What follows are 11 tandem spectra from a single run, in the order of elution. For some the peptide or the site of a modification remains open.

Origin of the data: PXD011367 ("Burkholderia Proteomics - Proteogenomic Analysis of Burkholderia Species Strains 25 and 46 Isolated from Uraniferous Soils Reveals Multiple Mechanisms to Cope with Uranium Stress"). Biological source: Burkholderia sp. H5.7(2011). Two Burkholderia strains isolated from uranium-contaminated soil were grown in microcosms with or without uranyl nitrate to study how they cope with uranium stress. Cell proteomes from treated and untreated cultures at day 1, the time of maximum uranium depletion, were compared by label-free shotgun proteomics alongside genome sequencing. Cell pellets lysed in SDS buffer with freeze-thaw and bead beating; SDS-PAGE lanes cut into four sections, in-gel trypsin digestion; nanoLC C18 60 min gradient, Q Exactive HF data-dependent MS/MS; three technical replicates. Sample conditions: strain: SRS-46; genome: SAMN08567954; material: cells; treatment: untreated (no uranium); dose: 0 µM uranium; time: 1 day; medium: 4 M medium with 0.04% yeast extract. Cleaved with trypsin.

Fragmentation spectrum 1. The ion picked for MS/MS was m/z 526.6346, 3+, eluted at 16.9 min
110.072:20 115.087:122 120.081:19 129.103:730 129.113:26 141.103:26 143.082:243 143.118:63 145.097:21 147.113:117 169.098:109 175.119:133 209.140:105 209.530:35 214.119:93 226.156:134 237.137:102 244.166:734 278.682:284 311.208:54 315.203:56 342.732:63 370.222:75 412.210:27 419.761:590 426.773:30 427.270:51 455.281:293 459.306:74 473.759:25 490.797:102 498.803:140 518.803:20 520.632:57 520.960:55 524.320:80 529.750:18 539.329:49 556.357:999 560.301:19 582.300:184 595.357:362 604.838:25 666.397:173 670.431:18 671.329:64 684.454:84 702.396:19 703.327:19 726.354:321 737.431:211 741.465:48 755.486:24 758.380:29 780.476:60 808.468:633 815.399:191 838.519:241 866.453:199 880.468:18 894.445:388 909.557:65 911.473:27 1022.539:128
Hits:
1. AAARPDSGPAKPAAK[Methyl]R - 0.85
2. other - 0.15
Mods: methylation on K15 | Bonds covered: 11 of 15 | From protein: RNA polymerase sigma factor RpoD (rpoD, A0AAQ1YY84)
Assignments: 556.357 -> y5, 894.445 -> b10, 726.354 -> b8, 455.281 -> y9 2+, 278.682 -> y5 2+, 143.082 -> b2, 866.453 -> a10, 582.300 -> b6, 498.803 -> y10 2+, 226.156 -> int. KP, 175.119 -> y1, 1022.539 -> b11, 115.087 -> a2, 169.098 -> int. PA, 214.119 -> b3, 684.454 -> y6, 370.222 -> b4, 459.306 -> y4, 909.557 -> y9, 342.732 -> y6 2+, 520.632 -> p-H2O 3+, 520.960 -> p-NH3 3+, 539.329 -> y5-NH3, 426.773 -> y8 2+, 412.210 -> b9 2+, 141.103 -> int. PA-CO, 129.113 -> imm. R, 604.838 -> y12 2+, 755.486 -> y7, 560.301 -> b12 2+, 702.396 -> b15 2+

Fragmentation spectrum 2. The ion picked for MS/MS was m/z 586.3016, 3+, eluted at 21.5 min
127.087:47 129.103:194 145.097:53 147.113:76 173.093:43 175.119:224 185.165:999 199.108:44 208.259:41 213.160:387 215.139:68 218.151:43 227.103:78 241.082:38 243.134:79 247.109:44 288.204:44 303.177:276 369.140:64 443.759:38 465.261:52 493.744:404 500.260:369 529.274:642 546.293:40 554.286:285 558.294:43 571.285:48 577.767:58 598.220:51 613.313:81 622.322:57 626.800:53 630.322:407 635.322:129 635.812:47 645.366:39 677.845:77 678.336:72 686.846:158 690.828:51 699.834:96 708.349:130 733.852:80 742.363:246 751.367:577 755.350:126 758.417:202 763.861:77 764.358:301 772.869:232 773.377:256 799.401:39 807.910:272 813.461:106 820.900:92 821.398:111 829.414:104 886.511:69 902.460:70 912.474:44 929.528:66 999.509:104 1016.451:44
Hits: not identified

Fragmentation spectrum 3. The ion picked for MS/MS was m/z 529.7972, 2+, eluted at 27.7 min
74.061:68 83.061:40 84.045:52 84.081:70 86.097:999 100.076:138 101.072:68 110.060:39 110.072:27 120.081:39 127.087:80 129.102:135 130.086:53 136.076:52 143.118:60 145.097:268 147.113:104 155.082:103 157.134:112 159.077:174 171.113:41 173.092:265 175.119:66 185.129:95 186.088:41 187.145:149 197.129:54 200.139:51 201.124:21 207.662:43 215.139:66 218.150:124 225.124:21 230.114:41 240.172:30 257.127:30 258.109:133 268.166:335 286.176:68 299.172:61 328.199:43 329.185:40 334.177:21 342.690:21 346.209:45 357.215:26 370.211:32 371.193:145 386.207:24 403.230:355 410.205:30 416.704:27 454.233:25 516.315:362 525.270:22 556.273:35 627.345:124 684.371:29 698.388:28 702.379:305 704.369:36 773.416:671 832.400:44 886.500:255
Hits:
1. ATLAE[Carbamidomethyl]LGQAK - 0.90
Mods: carbamidomethylation on E5 | Bonds covered: 8 of 9
Assignments: 86.097 -> imm. L/I, 773.416 -> y7, 516.315 -> y5, 403.230 -> y4, 268.166 -> b3-H2O, 702.379 -> y6, 145.097 -> a2, 173.092 -> b2, 886.500 -> y8, 187.145 -> int. TL-CO, 371.193 -> int. LAE[Carbamidomethyl], 129.102 -> y1-H2O, 258.109 -> int. AE[Carbamidomethyl], 218.150 -> y2, 157.134 -> int. LA-CO, 147.113 -> y1, 155.082 -> b2-H2O, 185.129 -> int. LA, 84.081 -> imm. K-NH3, 101.072 -> imm. Q, 286.176 -> b3, 74.061 -> imm. T, 215.139 -> int. TL, 299.172 -> int. LGQ, 143.118 -> int. LG-CO, 197.129 -> int. TL-H2O, 130.086 -> y1-NH3, 84.045 -> imm. Q-NH3, 200.139 -> y2-H2O, 346.209 -> y3, 328.199 -> y3-H2O, 230.114 -> int. AE[Carbamidomethyl]-CO, 171.113 -> int. LG, 186.088 -> int. GQ, 329.185 -> y3-NH3, 370.211 -> int. LGQA, 257.127 -> int. GQA, 684.371 -> y6-H2O, 357.215 -> b4, 386.207 -> y4-NH3, 525.270 -> b5-H2O, 342.690 -> y6-H2O 2+, 201.124 -> y2-NH3

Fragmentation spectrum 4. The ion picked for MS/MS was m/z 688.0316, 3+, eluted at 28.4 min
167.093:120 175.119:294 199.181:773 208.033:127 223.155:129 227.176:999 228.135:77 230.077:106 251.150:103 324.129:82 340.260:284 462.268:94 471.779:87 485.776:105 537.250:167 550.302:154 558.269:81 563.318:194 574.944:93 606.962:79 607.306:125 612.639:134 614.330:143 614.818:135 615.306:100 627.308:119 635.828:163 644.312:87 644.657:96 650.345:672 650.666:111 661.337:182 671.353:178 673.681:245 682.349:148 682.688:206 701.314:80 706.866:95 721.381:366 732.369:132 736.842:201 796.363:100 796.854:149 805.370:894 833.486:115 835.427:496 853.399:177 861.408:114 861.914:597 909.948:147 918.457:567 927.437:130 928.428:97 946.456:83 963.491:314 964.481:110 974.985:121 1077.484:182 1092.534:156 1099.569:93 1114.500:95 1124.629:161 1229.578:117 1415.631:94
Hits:
1. ILILHAD[Carbamidomethyl]HEQNASTSTVR - 0.65
2. ILILH[Carbamidomethyl]ADHEQNASTSTVR - 0.05
3. other - 0.30
Positional isomers that this scan does not fully resolve.
Assignments (first sequence): 227.176 -> b2, 805.370 -> y14 2+, 199.181 -> a2, 650.345 -> y6, 861.914 -> y15 2+, 918.457 -> y16 2+, 835.427 -> y8, 721.381 -> y7, 963.491 -> y9, 175.119 -> y1, 340.260 -> b3, 682.688 -> p-NH3 3+ isotope, 736.842 -> y13 2+, 563.318 -> y5, 671.353 -> b11 2+, 853.399 -> y15-NH3 2+, 1092.534 -> y10, 550.302 -> b9 2+, 796.854 -> y14-NH3 2+, 682.349 -> p-NH3 3+, 909.948 -> y16-NH3 2+, 614.330 -> b10 2+, 612.639 -> y16 3+, 223.155 -> int. LH-CO, 974.985 -> y17 2+, 1229.578 -> y11, 833.486 -> b7, 485.776 -> b8 2+, 251.150 -> int. LH, 796.363 -> y14-H2O 2+, 615.306 -> y11 2+, 706.866 -> b12 2+, 462.268 -> y4, 574.944 -> y15 3+, 1099.569 -> b9, 946.456 -> y9-NH3, 701.314 -> y12 2+

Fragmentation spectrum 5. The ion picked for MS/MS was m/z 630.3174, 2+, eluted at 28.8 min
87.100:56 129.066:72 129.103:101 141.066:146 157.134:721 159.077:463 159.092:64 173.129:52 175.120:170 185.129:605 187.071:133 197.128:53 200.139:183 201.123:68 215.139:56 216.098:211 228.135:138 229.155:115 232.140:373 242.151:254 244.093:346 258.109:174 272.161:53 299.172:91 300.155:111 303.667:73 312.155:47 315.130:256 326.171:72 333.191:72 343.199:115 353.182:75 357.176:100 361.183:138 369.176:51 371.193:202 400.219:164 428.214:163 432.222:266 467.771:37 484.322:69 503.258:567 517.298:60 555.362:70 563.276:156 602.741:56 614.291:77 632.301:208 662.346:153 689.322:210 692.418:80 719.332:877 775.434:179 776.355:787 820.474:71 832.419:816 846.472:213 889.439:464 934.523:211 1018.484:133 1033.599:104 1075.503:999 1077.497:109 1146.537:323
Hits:
1. LAGELSE[Carbamidomethyl]AAEGR - 0.35
2. LAGE[Carbamidomethyl]LSEAAEGR - 0.30
3. other - 0.35
Positional isomers that this scan does not fully resolve.
Assignments (first sequence): 1075.503 -> y10, 776.355 -> y7, 157.134 -> a2, 185.129 -> b2, 503.258 -> y5, 889.439 -> y8, 159.077 -> int. GE-CO, 232.140 -> y2, 1146.537 -> y11, 432.222 -> y4, 242.151 -> b3, 689.322 -> y6, 371.193 -> b4, 258.109 -> int. E[Carbamidomethyl]A, 175.120 -> y1, 361.183 -> y3, 187.071 -> int. GE, 1018.484 -> y9, 343.199 -> a4, 300.155 -> int. GEL, 353.182 -> b4-H2O, 129.066 -> int. AG, 201.123 -> int. LS, 173.129 -> int. LS-CO

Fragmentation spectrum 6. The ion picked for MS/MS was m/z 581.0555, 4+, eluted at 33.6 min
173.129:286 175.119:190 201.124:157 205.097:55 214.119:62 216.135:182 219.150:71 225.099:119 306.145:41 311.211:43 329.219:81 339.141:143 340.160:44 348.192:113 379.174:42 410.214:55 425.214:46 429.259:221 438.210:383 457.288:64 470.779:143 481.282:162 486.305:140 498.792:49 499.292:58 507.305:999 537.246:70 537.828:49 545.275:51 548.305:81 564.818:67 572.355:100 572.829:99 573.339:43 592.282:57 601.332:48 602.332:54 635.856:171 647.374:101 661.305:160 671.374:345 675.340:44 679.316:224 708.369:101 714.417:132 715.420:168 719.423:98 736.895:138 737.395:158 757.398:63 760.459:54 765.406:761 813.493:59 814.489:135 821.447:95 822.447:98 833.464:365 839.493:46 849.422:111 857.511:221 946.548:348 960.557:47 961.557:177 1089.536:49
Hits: none found

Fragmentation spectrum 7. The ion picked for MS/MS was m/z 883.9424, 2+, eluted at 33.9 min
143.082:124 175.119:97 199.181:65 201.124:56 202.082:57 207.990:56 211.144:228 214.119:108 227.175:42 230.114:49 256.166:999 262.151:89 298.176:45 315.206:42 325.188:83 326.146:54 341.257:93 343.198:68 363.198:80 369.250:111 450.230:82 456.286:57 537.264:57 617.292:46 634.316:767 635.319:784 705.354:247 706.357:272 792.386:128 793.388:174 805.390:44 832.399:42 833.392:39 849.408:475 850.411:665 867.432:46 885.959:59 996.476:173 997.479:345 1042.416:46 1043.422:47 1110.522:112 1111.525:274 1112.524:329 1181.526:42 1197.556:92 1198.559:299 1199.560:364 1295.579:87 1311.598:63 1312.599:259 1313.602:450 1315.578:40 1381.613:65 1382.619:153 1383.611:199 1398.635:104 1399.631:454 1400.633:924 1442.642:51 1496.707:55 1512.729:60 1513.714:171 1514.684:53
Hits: none found

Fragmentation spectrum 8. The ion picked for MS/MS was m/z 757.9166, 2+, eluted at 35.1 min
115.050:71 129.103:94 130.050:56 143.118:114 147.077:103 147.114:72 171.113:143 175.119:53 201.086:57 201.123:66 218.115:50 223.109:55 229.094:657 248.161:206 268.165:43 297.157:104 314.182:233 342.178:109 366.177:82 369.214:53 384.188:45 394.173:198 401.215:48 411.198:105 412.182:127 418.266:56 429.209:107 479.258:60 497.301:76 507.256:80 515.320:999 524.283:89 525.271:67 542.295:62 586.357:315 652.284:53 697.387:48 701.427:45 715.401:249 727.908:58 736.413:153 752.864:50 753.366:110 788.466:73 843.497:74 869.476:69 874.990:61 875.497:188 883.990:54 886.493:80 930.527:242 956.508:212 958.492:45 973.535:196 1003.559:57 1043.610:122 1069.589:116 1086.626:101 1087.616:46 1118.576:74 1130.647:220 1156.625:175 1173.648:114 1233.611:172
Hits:
1. GGNLSLSK[Carbamyl]EAPGLTK - 0.90
Mods: carbamylation on K8 | Bonds covered: 12 of 14
Assignments: 515.320 -> y5, 229.094 -> b3, 586.357 -> y6, 715.401 -> y7, 314.182 -> a4, 956.508 -> y9-NH3, 248.161 -> y2, 973.535 -> y9, 1156.625 -> y11-NH3, 171.113 -> int. GL, 412.182 -> b5-NH3, 1069.589 -> y10-NH3, 143.118 -> int. GL-CO, 1173.648 -> y11, 342.178 -> b4, 429.209 -> b5, 411.198 -> b5-H2O, 1086.626 -> y10, 129.103 -> y1-H2O, 524.283 -> b6-H2O, 886.493 -> y8, 147.114 -> y1, 115.050 -> b2, 869.476 -> y8-NH3, 525.271 -> b6-NH3, 201.123 -> int. LS, 542.295 -> b6, 201.086 -> int. EA, 418.266 -> y4, 369.214 -> int. PGLT, 697.387 -> y7-H2O, 401.215 -> a5, 268.165 -> int. PGL

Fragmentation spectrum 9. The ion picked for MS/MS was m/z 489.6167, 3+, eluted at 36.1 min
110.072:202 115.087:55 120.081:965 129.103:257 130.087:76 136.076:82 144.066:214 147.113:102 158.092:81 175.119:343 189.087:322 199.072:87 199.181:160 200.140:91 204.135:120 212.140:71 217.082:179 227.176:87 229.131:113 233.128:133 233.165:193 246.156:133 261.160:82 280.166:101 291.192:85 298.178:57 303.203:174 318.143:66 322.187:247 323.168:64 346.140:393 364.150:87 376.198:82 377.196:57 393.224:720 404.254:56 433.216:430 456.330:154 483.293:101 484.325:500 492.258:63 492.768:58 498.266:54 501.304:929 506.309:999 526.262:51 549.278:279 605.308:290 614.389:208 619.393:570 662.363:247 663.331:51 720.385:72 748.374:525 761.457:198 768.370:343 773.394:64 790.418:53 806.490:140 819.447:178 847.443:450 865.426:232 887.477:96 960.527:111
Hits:
1. LAHPNTGGVILFAR at M+1 - 0.99
Mods: none | Bonds covered: 7 of 13
Assignments: 506.309 -> y4, 120.081 -> imm. F, 393.224 -> y3, 619.393 -> y5, 748.374 -> b8, 847.443 -> b9, 175.119 -> y1, 322.187 -> b3, 110.072 -> imm. H, 233.165 -> int. LF-CO, 819.447 -> a9, 199.181 -> int. IL-CO, 246.156 -> y2, 229.131 -> y2-NH3, 960.527 -> b10, 227.176 -> int. IL, 376.198 -> y3-NH3, 261.160 -> int. LF, 158.092 -> y1-NH3, 526.262 -> int. PNTGGV

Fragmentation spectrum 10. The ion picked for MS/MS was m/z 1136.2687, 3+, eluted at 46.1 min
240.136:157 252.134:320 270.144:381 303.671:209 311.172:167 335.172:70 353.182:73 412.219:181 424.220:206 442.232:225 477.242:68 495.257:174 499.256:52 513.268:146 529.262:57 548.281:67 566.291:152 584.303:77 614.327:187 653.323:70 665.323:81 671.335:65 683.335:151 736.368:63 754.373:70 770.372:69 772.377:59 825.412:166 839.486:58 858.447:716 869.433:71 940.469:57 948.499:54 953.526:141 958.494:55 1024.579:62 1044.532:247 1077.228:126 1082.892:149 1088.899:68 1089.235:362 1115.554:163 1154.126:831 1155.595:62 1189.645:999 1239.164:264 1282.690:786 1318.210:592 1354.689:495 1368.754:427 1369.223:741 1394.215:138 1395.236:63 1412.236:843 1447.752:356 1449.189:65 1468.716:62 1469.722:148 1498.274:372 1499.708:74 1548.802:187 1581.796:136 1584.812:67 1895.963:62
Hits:
1. AAPATTASTASVAPASGVK[Methyl]TALNPAAAWPFPTGSRP - 0.80
2. other - 0.20
Assignments: 1189.645 -> y24 2+, 1412.236 -> y29 2+, 1154.126 -> y23 2+, 1282.690 -> y26 2+, 858.447 -> y8, 1318.210 -> y27 2+, 1354.689 -> y13, 1368.754 -> y28 2+, 270.144 -> int. PAT, 1498.274 -> y31 2+, 1447.752 -> y30 2+, 252.134 -> int. PAT-H2O, 1239.164 -> y25 2+, 1044.532 -> y9, 442.232 -> int. PATTA, 1548.802 -> y32 2+, 614.327 -> y6, 412.219 -> b5, 495.257 -> b6-H2O, 311.172 -> b4, 825.412 -> b10-H2O, 1115.554 -> y10, 240.136 -> b3, 566.291 -> b7-H2O, 513.268 -> b6, 1581.796 -> y15, 584.303 -> b7, 754.373 -> b9-H2O, 653.323 -> b8-H2O, 1088.899 -> y34 3+, 671.335 -> b8, 1468.716 -> y14, 772.377 -> b9, 529.262 -> int. PATTAS, 948.499 -> y18 2+, 499.256 -> y5-H2O

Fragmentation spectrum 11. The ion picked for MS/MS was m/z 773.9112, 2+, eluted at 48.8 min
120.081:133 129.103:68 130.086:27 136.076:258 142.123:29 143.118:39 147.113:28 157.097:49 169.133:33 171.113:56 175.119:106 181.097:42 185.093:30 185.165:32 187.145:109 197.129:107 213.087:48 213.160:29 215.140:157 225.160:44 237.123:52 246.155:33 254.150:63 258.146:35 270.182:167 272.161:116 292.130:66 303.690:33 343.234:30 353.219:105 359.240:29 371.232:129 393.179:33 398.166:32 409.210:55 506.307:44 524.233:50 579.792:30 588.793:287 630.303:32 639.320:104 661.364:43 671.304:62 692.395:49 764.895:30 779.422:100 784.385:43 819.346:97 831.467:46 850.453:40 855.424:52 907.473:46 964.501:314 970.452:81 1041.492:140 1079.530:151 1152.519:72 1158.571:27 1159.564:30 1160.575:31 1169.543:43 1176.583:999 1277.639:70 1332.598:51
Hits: no confident match